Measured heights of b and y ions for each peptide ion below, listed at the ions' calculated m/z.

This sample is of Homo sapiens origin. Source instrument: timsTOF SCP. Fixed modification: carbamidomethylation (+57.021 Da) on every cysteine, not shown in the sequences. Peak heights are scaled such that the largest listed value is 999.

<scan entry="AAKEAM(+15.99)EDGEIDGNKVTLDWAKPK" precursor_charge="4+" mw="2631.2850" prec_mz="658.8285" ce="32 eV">
<peaks>
<peak mz="244.166" intensity="416" label="y2"/>
<peak mz="372.261" intensity="497" label="y3"/>
<peak mz="372.706" intensity="459" label="y6^2+"/>
<peak mz="374.171" intensity="567" label="b7^2+"/>
<peak mz="431.684" intensity="475" label="b8^2+"/>
<peak mz="443.298" intensity="335" label="y4"/>
<peak mz="471.256" intensity="519" label="b5"/>
<peak mz="479.771" intensity="599" label="y8^2+"/>
<peak mz="524.716" intensity="999" label="b10^2+"/>
<peak mz="593.353" intensity="648" label="y10^2+"/>
<peak mz="618.292" intensity="519" label="b6"/>
<peak mz="629.377" intensity="400" label="y5"/>
<peak mz="638.772" intensity="227" label="b12^2+"/>
<peak mz="650.375" intensity="632" label="y11^2+"/>
<peak mz="678.885" intensity="816" label="y12^2+"/>
<peak mz="736.399" intensity="491" label="y13^2+"/>
<peak mz="744.404" intensity="211" label="y6"/>
<peak mz="747.334" intensity="470" label="b7"/>
<peak mz="792.941" intensity="880" label="y14^2+"/>
<peak mz="857.462" intensity="146" label="y15^2+"/>
<peak mz="857.488" intensity="59" label="y7"/>
<peak mz="862.361" intensity="135" label="b8"/>
<peak mz="885.973" intensity="729" label="y16^2+"/>
<peak mz="919.383" intensity="232" label="b9"/>
<peak mz="943.486" intensity="173" label="y17^2+"/>
<peak mz="958.536" intensity="437" label="y8"/>
<peak mz="1048.425" intensity="513" label="b10"/>
<peak mz="1095.505" intensity="227" label="b20^2+"/>
<peak mz="1185.699" intensity="432" label="y10"/>
</peaks>
</scan>

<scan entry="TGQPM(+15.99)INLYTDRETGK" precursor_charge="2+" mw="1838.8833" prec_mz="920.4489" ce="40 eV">
<peaks>
<peak mz="287.135" intensity="999" label="b3"/>
<peak mz="434.225" intensity="730" label="y4"/>
<peak mz="531.223" intensity="764" label="b5"/>
<peak mz="590.326" intensity="608" label="y5"/>
<peak mz="644.307" intensity="321" label="b6"/>
<peak mz="806.400" intensity="643" label="y7"/>
<peak mz="969.464" intensity="434" label="y8"/>
<peak mz="1034.498" intensity="521" label="b9"/>
<peak mz="1196.591" intensity="261" label="y10"/>
<peak mz="1250.572" intensity="704" label="b11"/>
</peaks>
</scan>

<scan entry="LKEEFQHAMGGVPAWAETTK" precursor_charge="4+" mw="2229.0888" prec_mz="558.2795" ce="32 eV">
<peaks>
<peak mz="349.208" intensity="514" label="y3"/>
<peak mz="371.229" intensity="580" label="b3"/>
<peak mz="452.232" intensity="999" label="y8^2+"/>
<peak mz="456.732" intensity="309" label="b7^2+"/>
<peak mz="478.251" intensity="367" label="y4"/>
<peak mz="492.251" intensity="676" label="b8^2+"/>
<peak mz="500.271" intensity="720" label="b4"/>
<peak mz="549.288" intensity="632" label="y5"/>
<peak mz="614.793" intensity="610" label="b11^2+"/>
<peak mz="647.340" intensity="838" label="b5"/>
<peak mz="664.327" intensity="793" label="b12^2+"/>
<peak mz="735.367" intensity="375" label="y6"/>
<peak mz="775.398" intensity="140" label="b6"/>
<peak mz="806.404" intensity="367" label="y7"/>
<peak mz="903.457" intensity="81" label="y8"/>
<peak mz="983.495" intensity="830" label="b8"/>
<peak mz="1228.578" intensity="323" label="b11"/>
<peak mz="1327.646" intensity="279" label="b12"/>
</peaks>
</scan>

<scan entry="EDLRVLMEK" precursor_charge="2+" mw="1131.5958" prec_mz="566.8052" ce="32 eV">
<peaks>
<peak mz="245.077" intensity="226" label="b2"/>
<peak mz="276.155" intensity="115" label="y2"/>
<peak mz="358.161" intensity="207" label="b3"/>
<peak mz="407.196" intensity="340" label="y3"/>
<peak mz="514.262" intensity="297" label="b4"/>
<peak mz="520.280" intensity="173" label="y4"/>
<peak mz="613.330" intensity="363" label="b5"/>
<peak mz="619.348" intensity="168" label="y5"/>
<peak mz="726.414" intensity="999" label="b6"/>
<peak mz="775.449" intensity="105" label="y6"/>
<peak mz="857.455" intensity="744" label="b7"/>
<peak mz="888.534" intensity="186" label="y7"/>
<peak mz="986.498" intensity="424" label="b8"/>
<peak mz="1003.560" intensity="85" label="y8"/>
</peaks>
</scan>

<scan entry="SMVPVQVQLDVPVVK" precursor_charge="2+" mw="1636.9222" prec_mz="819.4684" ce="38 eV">
<peaks>
<peak mz="219.080" intensity="786" label="b2"/>
<peak mz="318.148" intensity="722" label="b3"/>
<peak mz="345.250" intensity="361" label="y3"/>
<peak mz="415.201" intensity="586" label="b4"/>
<peak mz="442.302" intensity="709" label="y4"/>
<peak mz="514.269" intensity="574" label="b5"/>
<peak mz="541.371" intensity="999" label="y5"/>
<peak mz="642.328" intensity="400" label="b6"/>
<peak mz="656.398" intensity="619" label="y6"/>
<peak mz="741.396" intensity="561" label="b7"/>
<peak mz="769.482" intensity="483" label="y7"/>
<peak mz="869.455" intensity="470" label="b8"/>
<peak mz="897.540" intensity="290" label="y8"/>
<peak mz="996.609" intensity="432" label="y9"/>
<peak mz="1097.566" intensity="77" label="b10"/>
<peak mz="1124.667" intensity="619" label="y10"/>
<peak mz="1196.634" intensity="374" label="b11"/>
<peak mz="1223.736" intensity="593" label="y11"/>
<peak mz="1320.789" intensity="258" label="y12"/>
<peak mz="1419.857" intensity="271" label="y13"/>
</peaks>
</scan>

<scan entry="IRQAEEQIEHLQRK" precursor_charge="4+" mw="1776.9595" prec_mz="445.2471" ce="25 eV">
<peaks>
<peak mz="270.192" intensity="490" label="b2"/>
<peak mz="299.669" intensity="425" label="b5^2+"/>
<peak mz="303.214" intensity="277" label="y2"/>
<peak mz="341.211" intensity="346" label="y5^2+"/>
<peak mz="364.190" intensity="450" label="b6^2+"/>
<peak mz="398.251" intensity="999" label="b3"/>
<peak mz="405.733" intensity="653" label="y6^2+"/>
<peak mz="431.272" intensity="534" label="y3"/>
<peak mz="462.275" intensity="643" label="y7^2+"/>
<peak mz="469.288" intensity="668" label="b4"/>
<peak mz="484.762" intensity="415" label="b8^2+"/>
<peak mz="526.304" intensity="613" label="y8^2+"/>
<peak mz="544.357" intensity="613" label="y4"/>
<peak mz="590.825" intensity="870" label="y9^2+"/>
<peak mz="598.331" intensity="203" label="b5"/>
<peak mz="655.347" intensity="583" label="y10^2+"/>
<peak mz="681.415" intensity="445" label="y5"/>
<peak mz="690.865" intensity="223" label="y11^2+"/>
<peak mz="727.373" intensity="870" label="b6"/>
<peak mz="810.458" intensity="183" label="y6"/>
<peak mz="855.432" intensity="366" label="b7"/>
<peak mz="923.542" intensity="371" label="y7"/>
</peaks>
</scan>

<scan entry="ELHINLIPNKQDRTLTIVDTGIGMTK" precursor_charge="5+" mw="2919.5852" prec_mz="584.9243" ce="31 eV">
<peaks>
<peak mz="248.160" intensity="171" label="y2"/>
<peak mz="354.191" intensity="359" label="y7^2+"/>
<peak mz="379.201" intensity="157" label="y3"/>
<peak mz="380.193" intensity="180" label="b3"/>
<peak mz="436.222" intensity="999" label="y4"/>
<peak mz="493.277" intensity="191" label="b4"/>
<peak mz="549.307" intensity="196" label="y5"/>
<peak mz="606.328" intensity="328" label="y6"/>
<peak mz="607.320" intensity="410" label="b5"/>
<peak mz="675.371" intensity="373" label="y13^2+"/>
<peak mz="707.376" intensity="227" label="y7"/>
<peak mz="708.386" intensity="28" label="b12^2+"/>
<peak mz="720.404" intensity="230" label="b6"/>
<peak mz="822.403" intensity="225" label="y8"/>
<peak mz="833.488" intensity="140" label="b7"/>
<peak mz="893.502" intensity="253" label="b15^2+"/>
<peak mz="921.471" intensity="210" label="y9"/>
<peak mz="930.541" intensity="241" label="b8"/>
<peak mz="1044.560" intensity="129" label="y19^2+"/>
</peaks>
</scan>

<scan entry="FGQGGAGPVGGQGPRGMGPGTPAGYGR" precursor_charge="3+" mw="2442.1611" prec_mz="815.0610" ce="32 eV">
<peaks>
<peak mz="333.156" intensity="719" label="b3"/>
<peak mz="390.177" intensity="929" label="b4"/>
<peak mz="518.236" intensity="959" label="b6"/>
<peak mz="575.257" intensity="639" label="b7"/>
<peak mz="620.315" intensity="669" label="y6"/>
<peak mz="715.852" intensity="829" label="y15^2+"/>
<peak mz="771.378" intensity="430" label="b9"/>
<peak mz="828.400" intensity="450" label="b10"/>
<peak mz="836.902" intensity="649" label="y18^2+"/>
<peak mz="875.437" intensity="250" label="y9"/>
<peak mz="886.436" intensity="999" label="y19^2+"/>
<peak mz="934.963" intensity="410" label="y20^2+"/>
<peak mz="963.474" intensity="360" label="y21^2+"/>
<peak mz="1027.503" intensity="739" label="y23^2+"/>
<peak mz="1056.014" intensity="969" label="y24^2+"/>
</peaks>
</scan>

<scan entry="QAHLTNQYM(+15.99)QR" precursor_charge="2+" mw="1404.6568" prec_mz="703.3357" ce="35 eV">
<peaks>
<peak mz="337.162" intensity="999" label="b3"/>
<peak mz="450.246" intensity="891" label="b4"/>
<peak mz="551.294" intensity="603" label="b5"/>
<peak mz="613.276" intensity="279" label="y4"/>
<peak mz="741.335" intensity="504" label="y5"/>
<peak mz="855.378" intensity="387" label="y6"/>
<peak mz="956.425" intensity="414" label="y7"/>
<peak mz="956.458" intensity="630" label="b8"/>
<peak mz="1069.510" intensity="531" label="y8"/>
<peak mz="1206.568" intensity="387" label="y9"/>
</peaks>
</scan>

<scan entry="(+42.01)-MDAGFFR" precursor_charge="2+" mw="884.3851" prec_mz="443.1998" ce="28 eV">
<peaks>
<peak mz="289.085" intensity="654" label="b2"/>
<peak mz="322.187" intensity="864" label="y2"/>
<peak mz="417.144" intensity="578" label="b4"/>
<peak mz="469.256" intensity="513" label="y3"/>
<peak mz="526.277" intensity="999" label="y4"/>
<peak mz="597.314" intensity="524" label="y5"/>
<peak mz="712.341" intensity="524" label="y6"/>
</peaks>
</scan>